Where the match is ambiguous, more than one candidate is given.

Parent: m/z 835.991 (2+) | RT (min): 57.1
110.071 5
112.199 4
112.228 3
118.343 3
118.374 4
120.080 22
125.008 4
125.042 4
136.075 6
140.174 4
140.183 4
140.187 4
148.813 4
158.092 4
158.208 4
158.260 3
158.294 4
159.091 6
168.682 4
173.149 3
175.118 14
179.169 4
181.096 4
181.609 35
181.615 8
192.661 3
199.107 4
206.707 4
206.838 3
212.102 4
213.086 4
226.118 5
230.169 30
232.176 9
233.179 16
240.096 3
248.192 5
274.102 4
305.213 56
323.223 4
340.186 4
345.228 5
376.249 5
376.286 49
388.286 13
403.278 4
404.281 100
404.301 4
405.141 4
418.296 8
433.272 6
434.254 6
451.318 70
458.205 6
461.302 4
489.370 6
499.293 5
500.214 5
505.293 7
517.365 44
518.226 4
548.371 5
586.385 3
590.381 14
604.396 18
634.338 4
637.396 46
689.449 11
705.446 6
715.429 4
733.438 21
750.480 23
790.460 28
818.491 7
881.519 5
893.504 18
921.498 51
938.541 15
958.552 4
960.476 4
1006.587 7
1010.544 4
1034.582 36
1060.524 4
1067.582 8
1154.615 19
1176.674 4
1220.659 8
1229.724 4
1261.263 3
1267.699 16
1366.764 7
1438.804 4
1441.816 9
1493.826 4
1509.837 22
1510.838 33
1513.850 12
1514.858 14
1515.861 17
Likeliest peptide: (+304.21)-VISEGMLWK(+304.21)
Reliability: confident, 99%
Modified residues: a TMTpro tag on the N-terminus and a TMTpro tag on K9 | Formula: C65[13C]14H129N13[15N]4O19S | Theoretical neutral mass: 1669.9722 Da | Intensity explained: 56% | Bond coverage: 8 of 8 | Taxon: Homo sapiens | Residues whose order the peaks leave open: none
Annotated peaks:
Imm-W: 159.091
int(SEG): 274.102
tag ion: 305.213
a1: 376.286
b1: 404.281
int(SEGM): 405.141
y1: 451.318
a2: 489.370
b2: 517.365
b3-H2O: 586.385
b3: 604.396
y2: 637.396
a4: 705.446
b4-H2O: 715.429
b4: 733.438
y3: 750.480
b5: 790.460
y4: 881.519
a6: 893.504
b6: 921.498
y5: 938.541
a7: 1006.587
b7: 1034.582
y6: 1067.582
y7: 1154.615
b8: 1220.659
y8: 1267.699

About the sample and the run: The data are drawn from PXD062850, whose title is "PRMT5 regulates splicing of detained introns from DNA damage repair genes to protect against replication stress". The biological source of the sample is Homo sapiens. Experimental condition: material: Merkel cell carcinoma cells. Protease for the digest: trypsin. Mass spectrometer Orbitrap Eclipse, fragmentation HCD.